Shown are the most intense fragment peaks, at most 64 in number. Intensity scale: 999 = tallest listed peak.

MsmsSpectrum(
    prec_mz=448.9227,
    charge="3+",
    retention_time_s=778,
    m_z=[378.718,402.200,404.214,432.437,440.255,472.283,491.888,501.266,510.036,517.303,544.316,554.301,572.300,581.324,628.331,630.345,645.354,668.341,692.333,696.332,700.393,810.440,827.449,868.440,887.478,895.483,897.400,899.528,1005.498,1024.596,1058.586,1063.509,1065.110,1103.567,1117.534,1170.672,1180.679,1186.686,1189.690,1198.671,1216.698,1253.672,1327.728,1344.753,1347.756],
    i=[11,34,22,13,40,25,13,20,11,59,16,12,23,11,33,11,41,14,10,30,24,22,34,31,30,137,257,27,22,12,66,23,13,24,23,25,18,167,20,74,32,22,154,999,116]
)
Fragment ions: 404.214 -> y3 +KEQ; 517.303 -> y4 +L; 645.354 -> y5 +Q; 472.283 -> y8^2 +VAK; 1058.586 -> y9 +D; 1186.686 -> y10 +K; 402.200 -> b4; 501.266 -> b5 +V; 572.300 -> b6 +A; 700.393 -> b7 +K; 1198.671 -> b11; 628.331 -> y5-17; 378.718 -> y6-17^2; 827.449 -> y7-17; 554.301 -> b6-18; 810.440 -> b8-18; 1180.679 -> b11-18; 544.316 -> a6; 1170.672 -> a11; 1344.753 -> precursor
Interpretation: SAKDVAKQLKEQ
Confidence in the match: 99%
Calculated monoisotopic mass: 1343.7409 Da; Share of listed intensity explained: 61%; Bond coverage: 9 of 11; Observed mass: 1343.746 Da; Residues the ladder does not order: S1-A2, K10-E11

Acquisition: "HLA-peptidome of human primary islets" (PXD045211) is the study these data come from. The sample comes from Homo sapiens. Islets lysed by bead beating in IGEPAL buffer; HLA-I complexes immunoprecipitated with W6/32 beads, peptides acid-eluted, 5 kDa filtered, C18 cleaned; nanoElute Aurora C18 60 min gradient on timsTOF SCP, DDA-PASEF. Recorded for this sample: material: pancreatic islets; clinical group: non-diabetic donor; treatment: none (untreated); extract: HLA class I-bound peptides (W6/32 immunoprecipitation). Undigested sample; no protease applied. Note that the instrument was timsTOF SCP.